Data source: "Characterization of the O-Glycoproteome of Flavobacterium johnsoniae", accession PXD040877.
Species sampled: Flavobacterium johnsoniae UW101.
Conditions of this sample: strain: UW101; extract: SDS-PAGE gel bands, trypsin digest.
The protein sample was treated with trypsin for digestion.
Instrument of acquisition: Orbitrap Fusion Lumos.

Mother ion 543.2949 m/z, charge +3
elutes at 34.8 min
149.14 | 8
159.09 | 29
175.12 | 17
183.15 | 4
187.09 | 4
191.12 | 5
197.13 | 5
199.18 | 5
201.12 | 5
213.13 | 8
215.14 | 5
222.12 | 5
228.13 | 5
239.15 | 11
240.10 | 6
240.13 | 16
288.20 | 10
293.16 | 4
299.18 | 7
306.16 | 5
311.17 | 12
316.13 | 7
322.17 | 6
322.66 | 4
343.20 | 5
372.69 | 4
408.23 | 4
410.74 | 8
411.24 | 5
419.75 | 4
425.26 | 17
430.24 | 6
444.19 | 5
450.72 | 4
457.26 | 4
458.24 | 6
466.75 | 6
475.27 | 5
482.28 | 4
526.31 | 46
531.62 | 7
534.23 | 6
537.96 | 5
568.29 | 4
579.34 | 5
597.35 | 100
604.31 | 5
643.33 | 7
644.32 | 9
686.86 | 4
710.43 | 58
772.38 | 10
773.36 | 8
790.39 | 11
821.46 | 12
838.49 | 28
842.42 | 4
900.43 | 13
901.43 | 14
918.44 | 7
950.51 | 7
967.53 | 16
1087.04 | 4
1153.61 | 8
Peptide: QKAFWEQIATHLR (prob. 99%)
Mods: none; Chemical formula: C75H114N22O19; Share of listed intensity explained: 79%; Bonds covered: 9 of 12; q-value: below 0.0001; Protein's organism: Flavobacterium johnsoniae; Neutral mass: 1626.863 Da; Order not shown by the fragments: Q1-F4
Ions assigned: 175.12 -> y1, 288.20 -> y2, 425.26 -> y3, 213.13 -> y3++, 526.31 -> y4, 597.35 -> y5, 299.18 -> y5++, 710.43 -> y6, 838.49 -> y7, 419.75 -> y7++, 967.53 -> y8, 1153.61 -> y9, 475.27 -> b4, 790.39 -> b6, 918.44 -> b7, 408.23 -> y3-NH3, 579.34 -> y5-H2O, 821.46 -> y7-NH3, 410.74 -> y7-H2O++, 411.24 -> y7-NH3++, 950.51 -> y8-NH3, 239.15 -> b2-H2O, 240.13 -> b2-NH3, 311.17 -> b3-NH3, 457.26 -> b4-H2O, 458.24 -> b4-NH3, 643.33 -> b5-H2O, 644.32 -> b5-NH3, 322.17 -> b5-H2O++, 322.66 -> b5-NH3++, 772.38 -> b6-H2O, 773.36 -> b6-NH3, 900.43 -> b7-H2O, 450.72 -> b7-H2O++, 316.13 -> int. WE, 534.23 -> int. AFWE, 159.09 -> imm W